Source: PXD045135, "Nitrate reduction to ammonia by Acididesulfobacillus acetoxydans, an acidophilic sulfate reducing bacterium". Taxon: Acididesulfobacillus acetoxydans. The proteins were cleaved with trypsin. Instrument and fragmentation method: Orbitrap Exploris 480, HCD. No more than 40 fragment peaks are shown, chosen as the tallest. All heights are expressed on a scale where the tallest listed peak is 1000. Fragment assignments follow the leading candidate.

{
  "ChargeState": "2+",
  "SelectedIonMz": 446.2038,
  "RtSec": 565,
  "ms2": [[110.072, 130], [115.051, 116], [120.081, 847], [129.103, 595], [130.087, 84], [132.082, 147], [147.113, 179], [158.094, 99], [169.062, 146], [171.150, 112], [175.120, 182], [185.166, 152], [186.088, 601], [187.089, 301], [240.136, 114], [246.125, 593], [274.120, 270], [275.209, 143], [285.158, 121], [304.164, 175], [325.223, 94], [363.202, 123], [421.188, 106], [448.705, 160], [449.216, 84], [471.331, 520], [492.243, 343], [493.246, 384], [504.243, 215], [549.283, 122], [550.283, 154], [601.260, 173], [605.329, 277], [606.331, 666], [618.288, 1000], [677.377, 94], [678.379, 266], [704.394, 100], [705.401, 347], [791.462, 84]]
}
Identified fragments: y1 at 175.120, y2 at 304.164, y4 at 504.243, y5 at 618.288, b2 at 274.120, y1-17 at 158.094, y5-17 at 601.260, a2 at 246.125
Call: SWNAEER [98%]
Calculated mass: 890.3882 Da
Bond coverage: 4 of 6
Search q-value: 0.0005
From protein: DnaD-like protein (DEACI_2524, A0A8S0WPD7)
Protein positions: 90-96
Species: Acididesulfobacillus acetoxydans
Precursor neutral mass: 890.393 Da
Residues the ladder does not order: S1-W2, A4-E5